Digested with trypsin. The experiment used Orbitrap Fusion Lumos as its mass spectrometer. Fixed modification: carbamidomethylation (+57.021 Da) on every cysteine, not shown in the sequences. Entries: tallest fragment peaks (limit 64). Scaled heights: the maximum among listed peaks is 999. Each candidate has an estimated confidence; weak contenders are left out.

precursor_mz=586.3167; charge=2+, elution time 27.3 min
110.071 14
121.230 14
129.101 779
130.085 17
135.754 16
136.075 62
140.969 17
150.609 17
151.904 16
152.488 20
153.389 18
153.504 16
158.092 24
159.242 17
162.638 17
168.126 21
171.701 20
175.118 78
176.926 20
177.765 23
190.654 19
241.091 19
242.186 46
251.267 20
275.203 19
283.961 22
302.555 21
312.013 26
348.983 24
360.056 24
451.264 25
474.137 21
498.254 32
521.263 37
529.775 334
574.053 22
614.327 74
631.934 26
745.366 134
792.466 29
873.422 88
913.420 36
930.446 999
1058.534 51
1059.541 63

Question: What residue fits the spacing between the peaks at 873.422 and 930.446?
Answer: Peak-to-peak difference 57.024; matches glycine (G), residue mass 57.021.

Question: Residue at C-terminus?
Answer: It is arginine (R).

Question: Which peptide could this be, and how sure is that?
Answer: IKGQMYYLR
Estimated confidence: 99%

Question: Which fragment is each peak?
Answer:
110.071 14 unassigned
121.230 14 unassigned
129.101 779 unassigned
130.085 17 unassigned
135.754 16 unassigned
136.075 62 immonium Y
140.969 17 unassigned
150.609 17 unassigned
151.904 16 unassigned
152.488 20 unassigned
153.389 18 unassigned
153.504 16 unassigned
158.092 24 y1-NH3
159.242 17 unassigned
162.638 17 unassigned
168.126 21 unassigned
171.701 20 unassigned
175.118 78 y1
176.926 20 unassigned
177.765 23 unassigned
190.654 19 unassigned
241.091 19 unassigned
242.186 46 b2
251.267 20 unassigned
275.203 19 unassigned
283.961 22 unassigned
302.555 21 unassigned
312.013 26 unassigned
348.983 24 unassigned
360.056 24 unassigned
451.264 25 y3
474.137 21 unassigned
498.254 32 unassigned
521.263 37 y8-NH3²⁺
529.775 334 y8²⁺
574.053 22 unassigned
614.327 74 y4
631.934 26 unassigned
745.366 134 y5
792.466 29 unassigned
873.422 88 y6
913.420 36 y7-NH3
930.446 999 y7
1058.534 51 y8
1059.541 63 y8+i

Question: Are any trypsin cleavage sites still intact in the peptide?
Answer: Missed cleavage count: 1; located after K2.

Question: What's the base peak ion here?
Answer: Ion: y7. m/z: 930.446. Corresponds to the last 7 residues (GQMYYLR), charge 1+.

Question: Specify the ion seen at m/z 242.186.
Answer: m/z 242.186 is b2: the first 2 residues (IK), charge 1+.